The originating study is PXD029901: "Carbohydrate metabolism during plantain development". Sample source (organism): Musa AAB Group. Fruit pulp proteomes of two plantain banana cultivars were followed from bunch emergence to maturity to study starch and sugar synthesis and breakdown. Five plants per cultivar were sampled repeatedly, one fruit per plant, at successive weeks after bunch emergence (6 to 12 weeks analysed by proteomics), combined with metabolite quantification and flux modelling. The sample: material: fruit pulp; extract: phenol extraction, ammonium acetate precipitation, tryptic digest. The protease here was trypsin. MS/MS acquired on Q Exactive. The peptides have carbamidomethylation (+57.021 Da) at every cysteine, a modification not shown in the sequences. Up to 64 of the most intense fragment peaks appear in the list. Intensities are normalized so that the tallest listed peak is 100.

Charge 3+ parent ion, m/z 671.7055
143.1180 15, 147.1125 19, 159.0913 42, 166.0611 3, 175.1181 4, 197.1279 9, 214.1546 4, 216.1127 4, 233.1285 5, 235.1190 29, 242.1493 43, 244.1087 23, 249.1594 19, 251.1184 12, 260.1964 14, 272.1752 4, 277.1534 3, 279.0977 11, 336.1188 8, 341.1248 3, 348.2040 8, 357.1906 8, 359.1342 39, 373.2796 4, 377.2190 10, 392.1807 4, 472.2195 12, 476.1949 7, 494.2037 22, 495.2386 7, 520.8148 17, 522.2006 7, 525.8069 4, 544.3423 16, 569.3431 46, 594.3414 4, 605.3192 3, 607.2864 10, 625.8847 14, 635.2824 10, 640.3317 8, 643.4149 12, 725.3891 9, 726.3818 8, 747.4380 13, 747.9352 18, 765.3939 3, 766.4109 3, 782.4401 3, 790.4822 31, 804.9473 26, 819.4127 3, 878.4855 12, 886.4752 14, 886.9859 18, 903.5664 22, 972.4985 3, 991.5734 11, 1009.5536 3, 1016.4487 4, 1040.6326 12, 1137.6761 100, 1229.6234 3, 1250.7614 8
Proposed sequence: AGLYDGWLPHLFVGNLLK 0.99
Molecular formula: C98H145N23O23
Monoisotopic mass: 2012.0884 Da
Error: +3.1 ppm
Explained intensity: 75%
Bond coverage: 13 of 17
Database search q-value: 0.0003
Identified fragments: 147.1125 y_1 | 260.1964 y_2 | 373.2796 y_3 | 544.3423 y_5 | 643.4149 y_6 | 790.4822 y_7 | 903.5664 y_8 | 1040.6326 y_9 | 520.8148 y_9^2+ | 1137.6761 y_10 | 569.3431 y_10^2+ | 1250.7614 y_11 | 625.8847 y_11^2+ | 747.4380 y_13^2+ | 804.9473 y_14^2+ | 886.4752 y_15^2+ | 242.1493 b_3 | 726.3818 b_13-H2O^2+ | 214.1546 a_3 | 216.1127 int. GW-CO | 235.1190 int. PH | 244.1087 int. GW | 249.1594 int. LY-CO | 277.1534 int. LY | 279.0977 int. YD | 336.1188 int. YDG | 348.2040 int. LPH | 357.1906 int. GWL | 359.1342 int. DGW | 392.1807 int. LYD | 472.2195 int. DGWL | 522.2006 int. YDGW | 594.3414 int. PHLFV | 159.0913 W immonium | 747.9352 y_13^2+ isotope